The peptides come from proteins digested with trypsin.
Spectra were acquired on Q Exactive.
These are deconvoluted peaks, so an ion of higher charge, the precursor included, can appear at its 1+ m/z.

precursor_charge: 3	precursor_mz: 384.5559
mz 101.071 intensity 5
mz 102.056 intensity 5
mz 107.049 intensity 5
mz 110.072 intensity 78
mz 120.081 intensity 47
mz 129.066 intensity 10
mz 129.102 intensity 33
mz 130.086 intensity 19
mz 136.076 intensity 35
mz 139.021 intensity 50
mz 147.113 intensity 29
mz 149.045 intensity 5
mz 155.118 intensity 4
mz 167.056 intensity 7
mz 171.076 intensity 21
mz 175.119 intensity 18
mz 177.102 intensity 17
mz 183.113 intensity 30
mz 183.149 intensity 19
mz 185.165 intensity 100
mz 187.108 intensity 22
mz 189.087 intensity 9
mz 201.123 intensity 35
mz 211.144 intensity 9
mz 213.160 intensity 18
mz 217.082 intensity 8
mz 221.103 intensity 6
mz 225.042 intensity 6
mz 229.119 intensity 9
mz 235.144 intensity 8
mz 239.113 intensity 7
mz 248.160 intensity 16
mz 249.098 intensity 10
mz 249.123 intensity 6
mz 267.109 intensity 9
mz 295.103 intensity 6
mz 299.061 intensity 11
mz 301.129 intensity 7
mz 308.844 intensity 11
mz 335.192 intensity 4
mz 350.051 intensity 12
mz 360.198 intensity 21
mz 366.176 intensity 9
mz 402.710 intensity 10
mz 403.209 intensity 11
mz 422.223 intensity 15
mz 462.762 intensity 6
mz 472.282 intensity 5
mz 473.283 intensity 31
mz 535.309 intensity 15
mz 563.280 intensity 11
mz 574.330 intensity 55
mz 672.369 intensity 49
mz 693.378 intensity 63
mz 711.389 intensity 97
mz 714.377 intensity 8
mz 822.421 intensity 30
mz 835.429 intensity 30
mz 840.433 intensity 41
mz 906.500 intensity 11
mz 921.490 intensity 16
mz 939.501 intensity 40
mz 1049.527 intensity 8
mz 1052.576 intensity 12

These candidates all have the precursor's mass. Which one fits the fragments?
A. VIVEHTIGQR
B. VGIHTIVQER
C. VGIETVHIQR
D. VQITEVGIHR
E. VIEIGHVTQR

Option: A; peptide: VIVEHTIGQR. Totals of matched b and y ions: 9 for A, 2 for B, 2 for C, 3 for D and 4 for E.

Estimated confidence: confident, 99%
Identified fragments: 101.071 -> Q immonium | 102.056 -> E immonium | 110.072 -> H immonium | 175.119 -> y1 | 185.165 -> a2 | 201.123 -> int VE-CO | 213.160 -> b2 | 221.103 -> int HT-H2O | 229.119 -> int VE | 239.113 -> int HT | 249.098 -> int EH-H2O | 267.109 -> int EH | 360.198 -> y3 | 366.176 -> int VEH | 473.283 -> y4 | 574.330 -> y5 | 693.378 -> y6-H2O | 711.389 -> y6 | 822.421 -> y7-H2O | 840.433 -> y7 | 921.490 -> y8-H2O | 939.501 -> y8 | 1052.576 -> y9